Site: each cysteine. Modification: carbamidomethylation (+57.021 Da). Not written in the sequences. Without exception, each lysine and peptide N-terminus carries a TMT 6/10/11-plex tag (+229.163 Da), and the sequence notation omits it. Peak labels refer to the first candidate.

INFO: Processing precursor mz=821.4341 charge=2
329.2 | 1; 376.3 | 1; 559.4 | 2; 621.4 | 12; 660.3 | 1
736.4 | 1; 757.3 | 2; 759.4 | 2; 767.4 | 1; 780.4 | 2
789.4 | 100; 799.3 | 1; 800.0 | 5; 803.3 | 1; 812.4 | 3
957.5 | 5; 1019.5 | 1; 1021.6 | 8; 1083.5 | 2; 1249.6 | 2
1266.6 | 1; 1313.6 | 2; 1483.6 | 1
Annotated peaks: b1 at 329.2, y1 at 376.3, b3 at 559.4, y4 at 621.4, b5 at 759.4, precursor-H2O^2 at 812.4, b7 at 1021.6, b10 at 1266.6, y10 at 1313.6
Best hit: VTETVM(+15.99)N(+0.98)GGMK, probability 99%
Error: +1.0 ppm
Bond coverage: 5 of 10
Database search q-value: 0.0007
From protein: Serine/threonine-protein phosphatase 6 regulatory subunit 3 (PPP6R3, Q5H9R7)
Residues: 789-799
Species: Homo sapiens
Neutral mass: 1640.854 Da

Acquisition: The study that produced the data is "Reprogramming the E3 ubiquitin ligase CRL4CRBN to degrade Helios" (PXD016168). The sample originates from Homo sapiens. Experimental condition: run type: fraction series; strain: Jurkat; material: cells; health: T-cell acute lymphoblastic leukemia cell line; time: 4 hours; tmt channels: vehicle (DMSO) x3, ALV1 1 µM, ALV2 1 µM; fraction: 2. The enzyme used for digestion was trypsin. How were the spectra acquired? On Orbitrap Fusion Lumos, using CID. Fragment masses are of low resolution, good to about 0.5 m/z.